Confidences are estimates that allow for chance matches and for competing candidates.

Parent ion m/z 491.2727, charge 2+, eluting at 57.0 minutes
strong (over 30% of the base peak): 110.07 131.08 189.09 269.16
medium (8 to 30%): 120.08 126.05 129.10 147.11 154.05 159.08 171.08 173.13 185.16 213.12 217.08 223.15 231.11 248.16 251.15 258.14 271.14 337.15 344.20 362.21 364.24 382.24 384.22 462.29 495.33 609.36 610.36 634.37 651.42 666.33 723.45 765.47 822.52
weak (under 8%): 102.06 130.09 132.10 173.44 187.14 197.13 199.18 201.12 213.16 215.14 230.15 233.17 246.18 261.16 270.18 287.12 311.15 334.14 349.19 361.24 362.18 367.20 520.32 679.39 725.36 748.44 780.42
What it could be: {"SENGVLIHI": "confident, 99%"}
PTMs: none | Share of listed intensity explained: 43% | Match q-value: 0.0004 | Protein match: Protocadherin Fat 4 (FAT4, Q6V0I7) | Location: 4254-4262 | Protein's organism: Homo sapiens | Neutral mass: 980.531 Da | Order taken from the database: S1-E2, G4-V5
Fragment annotation:
102.06 imm. E
110.07 imm. H
132.10 y1
189.09 a2
217.08 b2
251.15 y2-18
269.16 y2
270.18 internal-GVL
271.14 internal-NGV
364.24 y3-18
382.24 y3
384.22 internal-NGVL
495.33 y4
651.42 y6
748.44 y7-17
765.47 y7
Further peaks fit a co-eluting peptide: SAVLFTITK [z=2] - y1 147.11, b2 159.08, y2 248.16, b3 258.14, y3 361.24, y4 462.29, y5 609.36

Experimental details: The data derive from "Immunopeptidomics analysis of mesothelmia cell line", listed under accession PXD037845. The sample was prepared from Homo sapiens. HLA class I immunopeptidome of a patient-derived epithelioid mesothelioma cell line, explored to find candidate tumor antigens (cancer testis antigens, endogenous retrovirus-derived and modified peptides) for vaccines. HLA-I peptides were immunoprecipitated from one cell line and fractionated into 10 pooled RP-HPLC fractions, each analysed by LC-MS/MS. Undigested sample; no protease applied. MS instrument: Orbitrap Fusion.